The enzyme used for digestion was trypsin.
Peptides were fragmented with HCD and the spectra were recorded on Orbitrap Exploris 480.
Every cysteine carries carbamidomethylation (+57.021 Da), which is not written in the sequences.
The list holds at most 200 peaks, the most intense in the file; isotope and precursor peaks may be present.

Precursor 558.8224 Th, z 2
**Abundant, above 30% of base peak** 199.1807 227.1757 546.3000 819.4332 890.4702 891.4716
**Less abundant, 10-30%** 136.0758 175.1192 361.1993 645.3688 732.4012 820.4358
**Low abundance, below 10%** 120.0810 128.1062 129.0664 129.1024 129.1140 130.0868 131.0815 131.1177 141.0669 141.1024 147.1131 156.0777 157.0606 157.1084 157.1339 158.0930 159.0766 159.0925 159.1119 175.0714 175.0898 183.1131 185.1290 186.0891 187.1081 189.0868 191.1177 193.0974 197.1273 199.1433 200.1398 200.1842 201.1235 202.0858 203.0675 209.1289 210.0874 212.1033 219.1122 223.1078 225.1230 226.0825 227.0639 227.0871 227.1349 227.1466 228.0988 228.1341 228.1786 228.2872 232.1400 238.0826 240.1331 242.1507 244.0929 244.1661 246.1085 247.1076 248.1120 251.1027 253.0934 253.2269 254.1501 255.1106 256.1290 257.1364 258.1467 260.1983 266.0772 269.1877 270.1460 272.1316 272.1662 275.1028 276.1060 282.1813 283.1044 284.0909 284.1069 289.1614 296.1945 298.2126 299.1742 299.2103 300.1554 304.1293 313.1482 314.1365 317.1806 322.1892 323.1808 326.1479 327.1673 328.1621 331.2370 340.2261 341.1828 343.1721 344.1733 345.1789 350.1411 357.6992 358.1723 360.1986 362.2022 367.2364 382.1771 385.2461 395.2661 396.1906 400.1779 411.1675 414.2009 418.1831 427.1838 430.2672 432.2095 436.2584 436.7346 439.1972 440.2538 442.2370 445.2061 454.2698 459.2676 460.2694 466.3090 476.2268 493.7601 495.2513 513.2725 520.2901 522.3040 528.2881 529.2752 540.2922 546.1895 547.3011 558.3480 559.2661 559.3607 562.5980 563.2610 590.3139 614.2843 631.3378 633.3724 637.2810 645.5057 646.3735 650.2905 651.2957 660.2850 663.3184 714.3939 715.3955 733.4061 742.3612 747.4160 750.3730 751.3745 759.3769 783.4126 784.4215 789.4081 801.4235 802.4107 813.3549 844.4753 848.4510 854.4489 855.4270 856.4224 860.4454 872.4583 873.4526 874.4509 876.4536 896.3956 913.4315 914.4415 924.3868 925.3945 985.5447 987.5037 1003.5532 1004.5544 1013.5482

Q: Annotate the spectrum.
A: 175.12 is y1 +R, 289.16 is y2 +N, 360.20 is y3 +A, 459.27 is y4 +V, 546.30 is y5 +S, 645.37 is y6 +V, 732.40 is y7 +S, 819.43 is y8 +S, 890.47 is y9 +A, 1003.55 is y10 +L, 227.18 is b2 +LL, 298.21 is b3 +A, 385.25 is b4 +S, 157.11 is y1-18, 158.09 is y1-17, 343.17 is y3-17, 442.24 is y4-17, 528.29 is y5-18, 529.28 is y5-17, 714.39 is y7-18, 357.70 is y7-18^2+, 801.42 is y8-18, 802.41 is y8-17, 872.46 is y9-18, 436.73 is y9-18^2+, 985.54 is y10-18, 367.24 is b4-18, 454.27 is b5-18, 199.18 is a2, 131.08 is internal AS-28, 141.07 is internal AS-18, 157.06 is internal SS-18, 157.13 is internal LA-28, 159.08 is internal AS, 159.11 is internal SV-28, 175.07 is internal SS, 185.13 is internal LA, 186.09 is internal AN, 187.11 is internal SV, 228.10 is internal ASS-18, 240.13 is internal SVA-18, 246.11 is internal ASS, 258.15 is internal SVA, 345.18 is internal ASSV, 129.11 is immonium R, 200.18 is a2 M+1, 228.18 is b2 M+1, 344.17 is y3-17 M+1, 460.27 is y4 M+1, 547.30 is y5 M+1, 646.37 is y6 M+1, 715.40 is y7-18 M+1, 733.41 is y7 M+1, 820.44 is y8 M+1, 891.47 is y9 M+1, 1004.55 is y10 M+1

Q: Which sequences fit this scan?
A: LLASSVSVANR
Conf.: firm, 99%

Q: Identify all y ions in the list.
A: y1, y2, y3, y4, y5, y6, y7, y8, y9 and y10.

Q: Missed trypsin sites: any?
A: Zero.